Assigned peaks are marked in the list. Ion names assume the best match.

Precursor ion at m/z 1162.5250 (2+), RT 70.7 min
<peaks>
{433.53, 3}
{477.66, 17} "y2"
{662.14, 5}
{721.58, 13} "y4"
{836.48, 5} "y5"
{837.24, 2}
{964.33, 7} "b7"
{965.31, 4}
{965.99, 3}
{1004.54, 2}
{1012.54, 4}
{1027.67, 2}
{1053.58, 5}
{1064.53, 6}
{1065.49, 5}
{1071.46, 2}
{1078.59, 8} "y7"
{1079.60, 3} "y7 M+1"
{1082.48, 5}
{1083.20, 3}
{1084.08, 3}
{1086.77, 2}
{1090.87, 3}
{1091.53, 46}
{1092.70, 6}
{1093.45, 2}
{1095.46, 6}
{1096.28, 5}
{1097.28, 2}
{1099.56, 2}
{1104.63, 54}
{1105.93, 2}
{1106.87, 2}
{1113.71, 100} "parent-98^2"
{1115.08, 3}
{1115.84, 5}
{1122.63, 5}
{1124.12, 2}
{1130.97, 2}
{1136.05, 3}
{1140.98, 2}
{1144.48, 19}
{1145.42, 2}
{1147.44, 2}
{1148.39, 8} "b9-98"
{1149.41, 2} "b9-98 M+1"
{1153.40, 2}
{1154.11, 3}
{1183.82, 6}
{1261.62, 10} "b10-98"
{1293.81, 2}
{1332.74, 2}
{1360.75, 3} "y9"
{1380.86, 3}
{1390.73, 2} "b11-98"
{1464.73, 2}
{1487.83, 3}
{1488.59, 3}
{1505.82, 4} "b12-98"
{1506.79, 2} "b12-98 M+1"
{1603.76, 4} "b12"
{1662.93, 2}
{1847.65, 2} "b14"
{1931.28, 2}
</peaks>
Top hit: [TMT6plex]-ESSESTNTT[Phospho]IEDEDTK[TMT6plex]
Posterior probability: 80%
Next best: [TMT6plex]-ESSESTNT[Phospho]TIEDEDTK[TMT6plex] 15%
Same sequence; the site is what is uncertain.
Protein: Calcium/calmodulin-dependent protein kinase type II subunit alpha (Camk2a, P11798)
Position in protein: 329-344
Protein's organism: Mus musculus
Observed mass: 2323.035 Da

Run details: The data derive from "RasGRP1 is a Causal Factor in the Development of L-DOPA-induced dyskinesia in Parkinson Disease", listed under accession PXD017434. Species of origin: Mus musculus. Striatum lysed in RIPA, acetone precipitated, reduced/alkylated, trypsin digested, TMT labelled and pooled; phosphopeptides enriched with Fe-NTA; nanoLC on PepMap C18 (240 min gradient), Orbitrap Fusion SPS-MS3. enzyme=trypsin. For these measurements the instrument was Orbitrap Fusion and fragmentation was done by CID. Fragment m/z values are accurate only to about 0.5.